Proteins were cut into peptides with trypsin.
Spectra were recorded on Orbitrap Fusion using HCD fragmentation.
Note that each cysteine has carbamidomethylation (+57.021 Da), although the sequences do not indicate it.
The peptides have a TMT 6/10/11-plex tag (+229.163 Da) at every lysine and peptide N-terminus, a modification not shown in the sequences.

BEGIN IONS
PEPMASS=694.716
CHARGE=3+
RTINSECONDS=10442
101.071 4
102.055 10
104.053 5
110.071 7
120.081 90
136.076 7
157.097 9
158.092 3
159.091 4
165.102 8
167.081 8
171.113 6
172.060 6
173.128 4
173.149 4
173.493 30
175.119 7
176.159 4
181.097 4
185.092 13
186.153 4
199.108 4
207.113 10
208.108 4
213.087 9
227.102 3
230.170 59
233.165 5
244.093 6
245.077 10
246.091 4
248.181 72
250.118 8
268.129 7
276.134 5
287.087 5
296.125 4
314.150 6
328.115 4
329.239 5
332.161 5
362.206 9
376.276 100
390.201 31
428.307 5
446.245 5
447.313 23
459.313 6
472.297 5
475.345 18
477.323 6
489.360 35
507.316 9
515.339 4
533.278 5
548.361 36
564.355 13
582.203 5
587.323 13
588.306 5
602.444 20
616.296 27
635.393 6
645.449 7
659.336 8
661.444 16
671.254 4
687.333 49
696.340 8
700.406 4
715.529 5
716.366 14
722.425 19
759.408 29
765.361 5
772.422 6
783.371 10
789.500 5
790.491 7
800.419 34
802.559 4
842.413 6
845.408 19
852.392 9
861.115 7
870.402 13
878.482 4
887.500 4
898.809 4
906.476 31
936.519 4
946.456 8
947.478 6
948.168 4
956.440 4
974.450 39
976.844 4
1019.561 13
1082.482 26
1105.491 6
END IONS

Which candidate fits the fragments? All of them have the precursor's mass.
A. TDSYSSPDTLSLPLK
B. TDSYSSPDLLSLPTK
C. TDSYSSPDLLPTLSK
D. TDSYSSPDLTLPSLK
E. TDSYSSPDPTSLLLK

E, TDSYSSPDPTSLLLK. The counts of b and y ions that match are 8 for A, 8 for B, 7 for C, 8 for D and 11 for E.

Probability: 0.99
What each peak is: imm Y at 136.08, tag ion at 230.17, y1 at 376.28, b2 at 446.25, y2 at 489.36, b3 at 533.28, y3 at 602.44, b4 at 696.34, y4 at 715.53, b5-18 at 765.36, b5 at 783.37, y5 at 802.56, a6 at 842.41, b6-18 at 852.39, b6 at 870.40, b8 at 1082.48
Probably co-isolated: LEDEEEMNAELTAK [z=3] - y2 at 447.31, b2 at 472.30, y3 at 548.36, b3 at 587.32, y4 at 661.44, b4 at 716.37, y5 at 790.49, b5 at 845.41, b6 at 974.45, b7 at 1105.49